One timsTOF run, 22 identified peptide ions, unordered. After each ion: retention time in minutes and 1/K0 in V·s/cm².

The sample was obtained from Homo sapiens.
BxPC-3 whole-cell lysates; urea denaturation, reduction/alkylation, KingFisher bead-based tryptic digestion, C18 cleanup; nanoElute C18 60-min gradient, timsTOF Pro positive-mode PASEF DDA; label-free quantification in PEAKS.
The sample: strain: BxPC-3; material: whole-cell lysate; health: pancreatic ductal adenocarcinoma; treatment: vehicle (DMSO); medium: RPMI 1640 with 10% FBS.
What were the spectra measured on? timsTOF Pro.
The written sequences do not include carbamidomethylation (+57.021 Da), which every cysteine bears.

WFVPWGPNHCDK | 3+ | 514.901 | 36.1 min | 0.773
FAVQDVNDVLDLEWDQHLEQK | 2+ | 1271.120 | 48.0 min | 1.277
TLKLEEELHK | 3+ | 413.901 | 19.7 min | 0.695
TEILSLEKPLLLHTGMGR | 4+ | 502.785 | 38.2 min | 0.840
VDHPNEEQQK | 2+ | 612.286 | 8.6 min | 0.875
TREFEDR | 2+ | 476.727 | 11.0 min | 0.780
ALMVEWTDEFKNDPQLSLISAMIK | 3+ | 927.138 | 57.4 min | 0.987
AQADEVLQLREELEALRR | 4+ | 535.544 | 39.7 min | 0.767
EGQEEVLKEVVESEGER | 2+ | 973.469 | 32.3 min | 1.115
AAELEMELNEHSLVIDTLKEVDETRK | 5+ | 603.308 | 42.9 min | 0.821
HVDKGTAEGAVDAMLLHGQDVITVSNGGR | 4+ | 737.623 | 37.6 min | 0.979
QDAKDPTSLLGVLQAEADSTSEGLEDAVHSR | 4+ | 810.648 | 52.2 min | 1.035
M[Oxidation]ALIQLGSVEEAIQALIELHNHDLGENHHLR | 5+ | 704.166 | 53.9 min | 0.909
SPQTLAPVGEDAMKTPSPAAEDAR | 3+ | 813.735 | 38.7 min | 0.948
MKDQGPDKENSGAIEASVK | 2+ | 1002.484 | 15.8 min | 1.120
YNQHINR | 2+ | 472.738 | 10.3 min | 0.798
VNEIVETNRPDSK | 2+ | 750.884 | 15.5 min | 0.973
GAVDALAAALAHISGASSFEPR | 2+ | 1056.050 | 54.5 min | 1.276
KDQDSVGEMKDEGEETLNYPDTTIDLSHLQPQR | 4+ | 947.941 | 36.4 min | 1.035
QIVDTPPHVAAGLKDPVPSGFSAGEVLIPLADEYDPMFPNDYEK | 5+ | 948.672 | 53.3 min | 1.173
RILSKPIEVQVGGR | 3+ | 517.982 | 21.5 min | 0.813
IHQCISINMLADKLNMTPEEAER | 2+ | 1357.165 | 38.4 min | 1.323